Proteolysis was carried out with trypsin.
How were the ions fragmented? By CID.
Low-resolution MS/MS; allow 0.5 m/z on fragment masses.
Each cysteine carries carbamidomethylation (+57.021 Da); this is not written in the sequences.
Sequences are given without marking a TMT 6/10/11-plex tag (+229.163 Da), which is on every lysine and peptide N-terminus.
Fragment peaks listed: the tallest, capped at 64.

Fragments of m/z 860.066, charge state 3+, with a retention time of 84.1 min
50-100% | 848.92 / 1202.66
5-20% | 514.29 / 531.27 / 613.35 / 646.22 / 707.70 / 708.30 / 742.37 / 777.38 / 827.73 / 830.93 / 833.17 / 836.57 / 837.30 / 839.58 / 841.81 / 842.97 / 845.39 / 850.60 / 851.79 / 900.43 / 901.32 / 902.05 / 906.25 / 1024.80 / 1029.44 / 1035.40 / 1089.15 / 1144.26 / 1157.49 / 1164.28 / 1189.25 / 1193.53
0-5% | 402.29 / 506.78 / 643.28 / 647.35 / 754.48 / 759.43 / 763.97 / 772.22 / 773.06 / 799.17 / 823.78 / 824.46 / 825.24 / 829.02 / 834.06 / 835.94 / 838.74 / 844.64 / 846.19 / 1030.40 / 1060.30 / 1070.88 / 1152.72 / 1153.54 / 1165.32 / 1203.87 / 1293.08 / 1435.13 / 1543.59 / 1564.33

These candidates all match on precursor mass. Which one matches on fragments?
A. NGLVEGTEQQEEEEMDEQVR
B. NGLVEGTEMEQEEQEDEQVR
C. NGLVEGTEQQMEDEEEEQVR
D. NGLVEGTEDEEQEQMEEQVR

NGLVEGTEQQEEEEMDEQVR, candidate A.

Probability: 99%
Annotation:
* 1202.66 = b(19)²⁺
* 613.35 = b(4)
* 646.22 = y(5)
* 839.58 = y(13)²⁺
* 901.32 = b(14)²⁺
* 906.25 = y(7)
* 830.93 = y(13)-H2O²⁺
* 777.38 = y(6)
* 707.70 = b(11)²⁺
* 1029.44 = b(8)
* 1024.80 = b(16)²⁺
* 1089.15 = b(17)²⁺
* 837.30 = b(13)²⁺
* 1035.40 = y(8)
* 1157.49 = b(9)
* 900.43 = b(7)
* 514.29 = b(3)
* 531.27 = y(4)
* 1193.53 = b(19)-H2O²⁺
* 742.37 = b(5)
* 1030.40 = b(8) M+1
* 402.29 = y(3)
* 1543.59 = b(12)
* 643.28 = b(10)²⁺